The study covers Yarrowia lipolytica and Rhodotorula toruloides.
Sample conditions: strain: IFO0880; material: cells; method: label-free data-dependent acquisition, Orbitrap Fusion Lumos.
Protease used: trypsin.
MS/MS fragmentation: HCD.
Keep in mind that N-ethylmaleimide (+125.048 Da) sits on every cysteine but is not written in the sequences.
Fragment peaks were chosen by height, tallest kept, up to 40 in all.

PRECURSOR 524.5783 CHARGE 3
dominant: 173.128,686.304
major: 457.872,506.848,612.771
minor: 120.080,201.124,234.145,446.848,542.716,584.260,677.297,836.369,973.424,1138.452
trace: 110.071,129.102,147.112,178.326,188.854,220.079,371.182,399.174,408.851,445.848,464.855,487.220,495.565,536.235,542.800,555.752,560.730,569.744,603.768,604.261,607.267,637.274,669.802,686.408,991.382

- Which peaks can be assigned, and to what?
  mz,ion
110.071,immonium H
120.080,immonium F
129.102,y1-H2O
147.112,y1
173.128,a2
201.124,b2
234.145,y2
399.174,internal FGGH
408.851,y12+++
457.872,y13+++
487.220,y9++
495.565,y14+++
555.752,y10++
584.260,y11++
603.768,b12-NH3++
604.261,y12-NH3++
612.771,y12++
637.274,y6
669.802,b13++
677.297,y13-H2O++
686.304,y13++
836.369,y8
973.424,y9

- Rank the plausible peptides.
  SLFGGHHAQSSNDSK
Match probability: 0.99